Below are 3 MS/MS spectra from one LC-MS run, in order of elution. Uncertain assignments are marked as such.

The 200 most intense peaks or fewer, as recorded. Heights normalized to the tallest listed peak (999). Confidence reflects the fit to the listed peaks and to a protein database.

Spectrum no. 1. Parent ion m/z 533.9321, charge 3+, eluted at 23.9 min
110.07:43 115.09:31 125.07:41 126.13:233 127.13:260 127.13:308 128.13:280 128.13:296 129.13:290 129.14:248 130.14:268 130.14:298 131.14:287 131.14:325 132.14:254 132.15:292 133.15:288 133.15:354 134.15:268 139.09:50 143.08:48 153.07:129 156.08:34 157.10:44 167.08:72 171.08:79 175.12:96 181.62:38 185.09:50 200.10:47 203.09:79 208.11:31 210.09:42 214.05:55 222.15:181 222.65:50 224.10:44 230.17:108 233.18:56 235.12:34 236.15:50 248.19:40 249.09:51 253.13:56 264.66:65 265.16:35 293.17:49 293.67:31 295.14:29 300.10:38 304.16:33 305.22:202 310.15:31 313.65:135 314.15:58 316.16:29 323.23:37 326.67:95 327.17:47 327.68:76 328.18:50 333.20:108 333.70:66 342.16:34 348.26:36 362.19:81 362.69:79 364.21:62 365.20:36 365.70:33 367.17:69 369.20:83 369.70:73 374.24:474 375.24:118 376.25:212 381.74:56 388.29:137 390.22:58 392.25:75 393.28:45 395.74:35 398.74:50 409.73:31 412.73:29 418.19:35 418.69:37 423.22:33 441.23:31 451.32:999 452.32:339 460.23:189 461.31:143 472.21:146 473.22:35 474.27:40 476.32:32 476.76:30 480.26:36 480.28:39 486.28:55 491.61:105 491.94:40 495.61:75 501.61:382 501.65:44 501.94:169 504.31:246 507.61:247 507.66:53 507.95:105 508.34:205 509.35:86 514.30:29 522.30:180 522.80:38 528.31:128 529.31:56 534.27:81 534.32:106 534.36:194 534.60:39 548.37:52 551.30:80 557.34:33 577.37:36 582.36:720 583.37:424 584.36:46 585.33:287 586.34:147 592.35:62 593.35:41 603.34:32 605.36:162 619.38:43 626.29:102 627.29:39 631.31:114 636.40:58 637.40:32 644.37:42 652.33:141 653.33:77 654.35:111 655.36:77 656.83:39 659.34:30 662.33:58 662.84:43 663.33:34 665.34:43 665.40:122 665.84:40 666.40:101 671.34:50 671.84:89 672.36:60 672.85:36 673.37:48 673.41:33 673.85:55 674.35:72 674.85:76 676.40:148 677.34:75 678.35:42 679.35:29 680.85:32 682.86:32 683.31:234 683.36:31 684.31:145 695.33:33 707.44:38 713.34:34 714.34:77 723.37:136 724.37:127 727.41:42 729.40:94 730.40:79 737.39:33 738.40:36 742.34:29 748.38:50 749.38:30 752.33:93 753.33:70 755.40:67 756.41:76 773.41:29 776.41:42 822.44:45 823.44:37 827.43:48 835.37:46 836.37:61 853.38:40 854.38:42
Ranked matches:
#1 [TMTpro]-S[Phospho]PGGSTM[Oxidation]MK[TMTpro]: 98%
Fragment assignments: 451.32 y1, 582.36 y2, 583.37 y2+i, 133.15 reporter, 452.32 y1+i, 131.14 reporter, 127.13 reporter, 130.14 reporter, 128.13 reporter, 132.15 reporter, 129.13 reporter, 133.15 reporter, 585.33 b4-H3PO4, 131.14 reporter, 128.13 reporter, 134.15 reporter, 130.14 reporter, 127.13 reporter, 132.14 reporter, 129.14 reporter, 683.31 b4, 126.13 reporter, 305.22 cleaved tag, 586.34 b4-H3PO4+i, 472.21 b1, 684.31 b4+i, 528.31 b3-H3PO4, 665.40 y3-CH4SO, 333.20 y3-CH4SO²⁺, 626.29 b3, 666.40 y3-CH4SO+i, 729.40 y3, 752.33 b5-H2O, 730.40 y3+i, 753.33 b5-H2O+i, 333.70 y3-CH4SO²⁺+i, 672.36 b5-H3PO4, 529.31 b3-H3PO4+i, 673.37 b5-H3PO4+i, 584.36 y2+2i, 854.38 b6-H2O+i, 853.38 b6-H2O, 627.29 b3+i, 365.20 y3²⁺, 473.22 b1+i, 365.70 y3²⁺+i, 773.41 b6-H3PO4

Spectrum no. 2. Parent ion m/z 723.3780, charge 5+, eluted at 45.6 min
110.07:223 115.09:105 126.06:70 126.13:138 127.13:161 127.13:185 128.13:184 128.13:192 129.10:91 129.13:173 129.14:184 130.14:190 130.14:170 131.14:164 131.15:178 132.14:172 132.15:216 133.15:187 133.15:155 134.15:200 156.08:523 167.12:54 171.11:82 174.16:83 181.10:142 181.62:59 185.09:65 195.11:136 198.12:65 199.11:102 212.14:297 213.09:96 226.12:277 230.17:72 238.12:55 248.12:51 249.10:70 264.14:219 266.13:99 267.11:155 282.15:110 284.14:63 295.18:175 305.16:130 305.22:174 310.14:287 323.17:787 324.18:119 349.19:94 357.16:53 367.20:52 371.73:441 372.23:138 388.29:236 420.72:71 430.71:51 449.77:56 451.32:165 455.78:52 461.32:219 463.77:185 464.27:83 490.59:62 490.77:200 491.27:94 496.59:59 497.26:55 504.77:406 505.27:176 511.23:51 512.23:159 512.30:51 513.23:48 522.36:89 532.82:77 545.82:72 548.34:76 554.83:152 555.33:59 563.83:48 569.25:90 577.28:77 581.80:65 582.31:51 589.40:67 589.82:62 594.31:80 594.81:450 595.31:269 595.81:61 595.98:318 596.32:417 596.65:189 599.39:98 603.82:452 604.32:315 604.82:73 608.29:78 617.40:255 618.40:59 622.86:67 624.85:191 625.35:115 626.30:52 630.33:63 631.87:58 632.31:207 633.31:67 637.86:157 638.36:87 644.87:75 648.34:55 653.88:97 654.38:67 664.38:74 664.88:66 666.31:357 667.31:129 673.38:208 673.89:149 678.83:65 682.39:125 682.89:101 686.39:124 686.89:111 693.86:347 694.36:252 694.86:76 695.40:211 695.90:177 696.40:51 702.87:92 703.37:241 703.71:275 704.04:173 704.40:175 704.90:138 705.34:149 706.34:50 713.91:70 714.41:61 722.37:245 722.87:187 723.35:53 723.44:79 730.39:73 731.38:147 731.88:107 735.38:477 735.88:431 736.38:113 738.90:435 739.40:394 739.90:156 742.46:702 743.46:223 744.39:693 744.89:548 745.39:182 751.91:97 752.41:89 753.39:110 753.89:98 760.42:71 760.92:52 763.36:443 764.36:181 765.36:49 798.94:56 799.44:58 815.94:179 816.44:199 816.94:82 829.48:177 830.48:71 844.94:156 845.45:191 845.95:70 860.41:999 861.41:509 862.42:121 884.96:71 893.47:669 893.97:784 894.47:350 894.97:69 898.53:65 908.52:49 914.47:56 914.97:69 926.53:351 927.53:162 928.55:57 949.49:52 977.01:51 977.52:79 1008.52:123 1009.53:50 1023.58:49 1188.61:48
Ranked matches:
#1 [TMTpro]-RPTT[Phospho]PAPTPTTPPQPPDPSK[TMTpro]PPPGPMQH: 90%
#2 [TMTpro]-RPT[Phospho]TPAPTPTTPPQPPDPSK[TMTpro]PPPGPMQH: 10%
Fragment assignments for the first candidate: 860.41 y8, 323.17 int(PPQ), 893.97 y14²⁺+i, 742.46 b4-H3PO4, 744.39 b11-H2O²⁺, 893.47 y14²⁺, 744.89 b11-H2O²⁺+i, 156.08 y1, 861.41 y8+i, 603.82 b8²⁺, 594.81 b8-H2O²⁺, 763.36 y7, 371.73 b4-H3PO4²⁺, 738.90 y11²⁺, 596.32 y14³⁺+i, 504.77 b6²⁺, 739.40 y11²⁺+i, 666.31 y6, 926.53 int(PPDPSK[TMTpro]), 894.47 y14²⁺+2i, 693.86 b10-H2O²⁺, 595.98 y14³⁺, 604.32 b8²⁺+i, 310.14 int(PPD), 226.12 int(PQ), 703.71 y17³⁺+i, 595.31 int(PTPTTP), 617.40 int(PSK[TMTpro]), 694.36 b10-H2O²⁺+i, 703.37 y17³⁺, 110.07 imm H, 743.46 b4-H3PO4+i, 461.32 b1, 132.15 reporter, 632.31 int(PPQPPD), 134.15 reporter, 128.13 reporter, 845.45 y13²⁺+i, 130.14 reporter, 596.65 y14³⁺+2i, 133.15 reporter, 127.13 reporter, 129.14 reporter, 128.13 reporter, 745.39 b11-H2O²⁺+2i, 764.36 y7+i, 131.15 reporter, 829.48 int(PDPSK[TMTpro]), 505.27 b6²⁺+i, 704.40 b11-H3PO4²⁺, 305.22 cleaved tag, 129.13 reporter, 704.04 y17³⁺+2i, 132.14 reporter, 130.14 reporter, 131.14 reporter, 927.53 int(PPDPSK[TMTpro])+i, 127.13 reporter, 512.23 y4, 844.94 y13²⁺, 739.90 y11²⁺+2i, 133.15 reporter, 267.11 y2-NH3, 554.83 b8-H3PO4²⁺, 181.10 int(PT-H2O), 126.13 reporter, 372.23 b4-H3PO4²⁺+i, 704.90 b11-H3PO4²⁺+i, 195.11 int(PP), 667.31 y6+i, 1008.52 b6, 862.42 y8+2i, 324.18 int(PPQ)+i, 753.39 b11²⁺, 199.11 int(PT), 266.13 y2-H2O, 753.89 b11²⁺+i, 599.39 int(PSK[TMTpro]-H2O), 653.88 b10-H3PO4²⁺, 213.09 int(PD), 349.19 int(PPPG), 702.87 b10²⁺, 569.25 y5, 171.11 int(PT-CO), 608.29 int(PPGPMQ), 577.28 int(PPPGPM), 694.86 b10-H2O²⁺+2i, 730.39 y11-NH3²⁺, 604.82 b8²⁺+2i, 830.48 int(PDPSK[TMTpro])+i, 420.72 b4²⁺, 884.96 y14-NH3²⁺, 845.95 y13²⁺+2i, 894.97 y14²⁺+3i, 914.97 b14²⁺+i, 654.38 b10-H3PO4²⁺+i, 633.31 int(PPQPPD)+i, 185.09 int(PS), 198.12 int(PQ-CO), 284.14 y2, 555.33 b8-H3PO4²⁺+i, 618.40 int(PSK[TMTpro])+i, 914.47 b14²⁺, 167.12 int(PP-CO), 357.16 int(PMQ), 455.78 b6-H3PO4²⁺, 367.20 int(PAPT), 511.23 int(PGPMQ), 430.71 y8²⁺, 1009.53 b6+i, 765.36 y7+2i, 513.23 y4+i, 1188.61 b8-H2O

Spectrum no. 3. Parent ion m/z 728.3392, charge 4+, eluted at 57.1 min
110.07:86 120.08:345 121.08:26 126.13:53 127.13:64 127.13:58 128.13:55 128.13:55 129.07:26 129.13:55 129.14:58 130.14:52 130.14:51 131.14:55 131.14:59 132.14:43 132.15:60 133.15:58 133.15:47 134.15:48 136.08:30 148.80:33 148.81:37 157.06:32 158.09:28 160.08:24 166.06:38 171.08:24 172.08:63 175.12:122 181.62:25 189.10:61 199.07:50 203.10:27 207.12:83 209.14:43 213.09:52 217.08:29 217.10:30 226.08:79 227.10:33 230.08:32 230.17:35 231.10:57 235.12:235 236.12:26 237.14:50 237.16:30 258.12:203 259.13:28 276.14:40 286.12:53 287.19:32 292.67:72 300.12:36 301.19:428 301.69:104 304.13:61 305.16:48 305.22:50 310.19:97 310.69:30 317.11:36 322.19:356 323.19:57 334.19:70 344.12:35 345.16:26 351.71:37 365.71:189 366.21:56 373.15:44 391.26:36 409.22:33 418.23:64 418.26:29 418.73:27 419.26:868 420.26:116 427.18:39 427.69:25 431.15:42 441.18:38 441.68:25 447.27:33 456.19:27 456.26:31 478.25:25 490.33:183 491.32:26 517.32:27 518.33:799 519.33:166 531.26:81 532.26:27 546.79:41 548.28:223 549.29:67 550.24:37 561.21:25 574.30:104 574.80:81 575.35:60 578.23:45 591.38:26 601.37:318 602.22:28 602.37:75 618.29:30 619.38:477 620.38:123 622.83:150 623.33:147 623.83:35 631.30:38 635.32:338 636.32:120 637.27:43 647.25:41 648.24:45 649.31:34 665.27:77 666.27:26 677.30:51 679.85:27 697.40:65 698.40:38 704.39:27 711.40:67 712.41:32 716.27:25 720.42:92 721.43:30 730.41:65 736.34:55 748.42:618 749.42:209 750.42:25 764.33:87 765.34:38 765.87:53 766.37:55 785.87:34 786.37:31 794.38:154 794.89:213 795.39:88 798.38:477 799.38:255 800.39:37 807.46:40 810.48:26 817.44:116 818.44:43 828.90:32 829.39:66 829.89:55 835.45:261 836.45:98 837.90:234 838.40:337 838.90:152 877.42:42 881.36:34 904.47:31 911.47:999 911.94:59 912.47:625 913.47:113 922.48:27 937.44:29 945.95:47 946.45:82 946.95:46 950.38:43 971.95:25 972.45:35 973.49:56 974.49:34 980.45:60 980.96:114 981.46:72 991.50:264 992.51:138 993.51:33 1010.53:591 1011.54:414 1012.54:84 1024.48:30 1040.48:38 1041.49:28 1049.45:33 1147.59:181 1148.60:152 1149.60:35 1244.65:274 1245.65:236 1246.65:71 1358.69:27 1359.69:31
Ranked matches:
#1 [TMTpro]-NVTESSS[Phospho]FSGGDNPHVLYSPEFR: 80%
#2 [TMTpro]-NVTESS[Phospho]SFSGGDNPHVLYSPEFR: 15%
Fragment assignments for the first candidate: 911.47 y7, 419.26 b1, 518.33 b2, 912.47 y7+i, 748.42 b4, 1010.53 y8, 798.38 y6, 619.38 b3, 1011.54 y8+i, 322.19 y2, 120.08 imm F, 635.32 y5, 838.40 y15²⁺+i, 601.37 b3-H2O, 1244.65 y10, 991.50 b7-H3PO4, 835.45 b5, 799.38 y6+i, 1245.65 y10+i, 235.12 int(PH), 837.90 y15²⁺, 548.28 y4, 794.89 y14²⁺+i, 749.42 b4+i, 490.33 a2, 1147.59 y9, 519.33 b2+i, 794.38 y14²⁺, 1148.60 y9+i, 838.90 y15²⁺+2i, 622.83 y10²⁺, 623.33 y10²⁺+i, 992.51 b7-H3PO4+i, 620.38 b3+i, 175.12 y1, 636.32 y5+i, 817.44 b5-H2O, 420.26 b1+i, 913.47 y7+2i, 574.30 y9²⁺, 836.45 b5+i, 720.42 a4, 795.39 y14²⁺+2i, 110.07 imm H, 1012.54 y8+2i, 207.12 int(PH-CO), 946.45 y17-H3PO4²⁺+i, 574.80 y9²⁺+i, 531.26 y4-NH3, 602.37 b3-H2O+i, 1246.65 y10+2i, 334.19 int(PHV), 549.29 y4+i, 829.39 y15-NH3²⁺, 730.41 b4-H2O, 127.13 reporter, 132.15 reporter, 131.14 reporter, 133.15 reporter, 129.14 reporter, 127.13 reporter, 323.19 y2+i, 231.10 int(TE), 766.37 y13²⁺+i, 131.14 reporter, 129.13 reporter, 128.13 reporter, 829.89 y15-NH3²⁺+i, 128.13 reporter, 126.13 reporter, 765.87 y13²⁺, 213.09 int(TE-H2O), 130.14 reporter, 130.14 reporter, 237.14 int(HV), 199.07 int(ES-H2O), 305.22 cleaved tag, 134.15 reporter, 305.16 y2-NH3, 945.95 y17-H3PO4²⁺, 133.15 reporter, 946.95 y17-H3PO4²⁺+2i, 209.14 int(HV-CO), 818.44 b5-H2O+i, 132.14 reporter, 807.46 a5, 800.39 y6+2i, 317.11 int(SGGD), 391.26 a1, 344.12 int(GGDN), 1149.60 y9+2i, 623.83 y10²⁺+2i, 785.87 y14-NH3²⁺, 227.10 int(PE), 993.51 b7-H3PO4+2i, 447.27 int(PHVL), 230.08 int(DN), 828.90 y15-H2O²⁺, 1359.69 y11+i, 904.47 b6-H2O, 786.37 y14-NH3²⁺+i, 136.08 imm Y, 721.43 a4+i, 618.29 y5-NH3, 217.08 int(ES), 158.09 y1-NH3, 922.48 b6, 203.10 int(TE-CO), 679.85 y11²⁺, 1358.69 y11, 532.26 y4-NH3+i, 591.38 a3, 236.12 int(PH)+i, 121.08 imm F+i, 750.42 b4+2i

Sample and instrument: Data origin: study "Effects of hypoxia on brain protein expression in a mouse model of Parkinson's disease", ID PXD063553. In terms of species, the sample is from Mus musculus. Experimental condition: strain: C57BL/6J; material: substantia nigra; extract: phosphopeptide enrichment (Fe-NTA); method: TMTpro multiplex, Orbitrap LC-MS/MS; mixed conditions: alpha-synuclein monomer or preformed fibril injection, normoxia (21% oxygen) or hypoxia (11% oxygen). Protease: trypsin. Fragmentation used: HCD.